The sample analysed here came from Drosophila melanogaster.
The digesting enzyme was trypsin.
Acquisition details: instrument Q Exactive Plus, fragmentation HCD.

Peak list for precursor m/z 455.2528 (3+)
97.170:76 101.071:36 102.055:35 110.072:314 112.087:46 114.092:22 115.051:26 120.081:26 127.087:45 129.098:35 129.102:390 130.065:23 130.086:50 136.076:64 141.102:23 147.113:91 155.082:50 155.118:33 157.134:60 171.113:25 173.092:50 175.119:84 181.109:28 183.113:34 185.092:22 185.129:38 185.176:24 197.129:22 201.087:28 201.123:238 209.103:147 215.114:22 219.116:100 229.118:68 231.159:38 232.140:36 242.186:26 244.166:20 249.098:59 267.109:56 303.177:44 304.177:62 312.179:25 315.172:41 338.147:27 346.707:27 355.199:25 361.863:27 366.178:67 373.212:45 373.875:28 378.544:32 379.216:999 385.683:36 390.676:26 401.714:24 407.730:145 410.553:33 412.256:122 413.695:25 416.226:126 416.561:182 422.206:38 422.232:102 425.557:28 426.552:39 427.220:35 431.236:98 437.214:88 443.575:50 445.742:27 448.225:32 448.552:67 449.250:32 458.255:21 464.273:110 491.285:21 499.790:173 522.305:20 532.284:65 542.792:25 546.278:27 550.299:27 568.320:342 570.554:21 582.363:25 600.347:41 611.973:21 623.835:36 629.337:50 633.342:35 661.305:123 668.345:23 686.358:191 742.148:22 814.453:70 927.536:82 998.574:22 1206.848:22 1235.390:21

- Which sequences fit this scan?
  VEHALKGPTQAGR
Estimated confidence: firm
Next best: none found

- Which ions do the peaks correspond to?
  101.071 (immonium Q); 102.055 (immonium E); 110.072 (immonium H); 112.087 (immonium R-NH3); 175.119 (y1); 201.123 (a2); 215.114 (y2-NH3); 229.118 (b2); 232.140 (y2); 303.177 (y3); 315.172 (y6 2+); 338.147 (internal EHA); 366.178 (b3); 379.216 (y11 3+); 407.730 (y8 2+); 422.232 (y12 3+); 431.236 (y4); 437.214 (b4); 449.250 (p-H2O 3+); 458.255 (b9-H2O 2+); 464.273 (y9 2+); 499.790 (y10 2+); 522.305 (a5); 532.284 (y5); 550.299 (b5); 568.320 (y11 2+); 623.835 (y12-H2O 2+); 629.337 (y6); 668.345 (y7-H2O); 686.358 (y7); 814.453 (y8); 927.536 (y9); 998.574 (y10)